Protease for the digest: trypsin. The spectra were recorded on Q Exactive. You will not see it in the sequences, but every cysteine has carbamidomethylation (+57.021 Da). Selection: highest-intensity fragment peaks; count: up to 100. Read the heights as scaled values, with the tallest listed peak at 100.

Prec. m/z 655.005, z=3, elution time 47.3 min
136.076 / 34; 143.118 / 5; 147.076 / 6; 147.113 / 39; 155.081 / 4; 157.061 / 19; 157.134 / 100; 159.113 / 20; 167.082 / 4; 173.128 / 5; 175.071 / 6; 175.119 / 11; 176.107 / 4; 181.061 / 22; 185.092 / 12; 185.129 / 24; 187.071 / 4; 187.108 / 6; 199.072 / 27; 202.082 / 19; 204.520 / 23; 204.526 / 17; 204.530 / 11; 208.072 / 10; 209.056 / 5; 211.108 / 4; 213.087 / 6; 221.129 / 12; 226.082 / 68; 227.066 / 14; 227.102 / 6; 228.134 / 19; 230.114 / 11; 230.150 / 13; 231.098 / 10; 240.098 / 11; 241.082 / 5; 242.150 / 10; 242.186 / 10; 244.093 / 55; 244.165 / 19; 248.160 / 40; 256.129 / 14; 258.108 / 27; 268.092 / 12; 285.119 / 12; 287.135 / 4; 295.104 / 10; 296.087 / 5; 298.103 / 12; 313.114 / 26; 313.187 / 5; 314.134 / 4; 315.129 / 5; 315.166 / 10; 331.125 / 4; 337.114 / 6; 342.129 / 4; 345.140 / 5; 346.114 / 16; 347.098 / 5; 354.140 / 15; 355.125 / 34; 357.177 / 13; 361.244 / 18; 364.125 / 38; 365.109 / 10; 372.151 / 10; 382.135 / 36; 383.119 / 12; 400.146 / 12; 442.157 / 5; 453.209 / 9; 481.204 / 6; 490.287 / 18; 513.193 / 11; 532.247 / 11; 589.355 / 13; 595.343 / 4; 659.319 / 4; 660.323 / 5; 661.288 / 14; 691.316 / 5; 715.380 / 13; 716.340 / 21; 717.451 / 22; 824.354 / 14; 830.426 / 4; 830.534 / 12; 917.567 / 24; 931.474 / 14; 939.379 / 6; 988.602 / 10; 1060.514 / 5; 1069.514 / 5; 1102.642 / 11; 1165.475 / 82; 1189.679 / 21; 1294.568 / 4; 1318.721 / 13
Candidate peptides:
#1 ENSSVQESNASIKVEITK - secure
Formula: C81H139N23O33 | Matched intensity: 32% | Bonds covered: 14 of 17 | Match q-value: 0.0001 | Precursor neutral mass: 1961.993 Da | Order not fixed by the main ion series: E1-N2, S4-Q6
Labelled peaks: {"y1": 147.113, "b2-H2O": 226.082, "b2-NH3": 227.066, "y2-H2O": 230.150, "b2": 244.093, "y2": 248.160, "b3-H2O": 313.114, "SVQ internal": 315.166, "b3": 331.125, "QES internal": 345.140, "VQE internal": 357.177, "y3": 361.244, "b4-H2O": 400.146, "y4": 490.287, "y5": 589.355, "y11++": 595.343, "y13-NH3++": 715.380, "y6": 717.451, "y7": 830.534, "y8": 917.567, "y9": 988.602, "y10": 1102.642, "y11": 1189.679, "y12": 1318.721}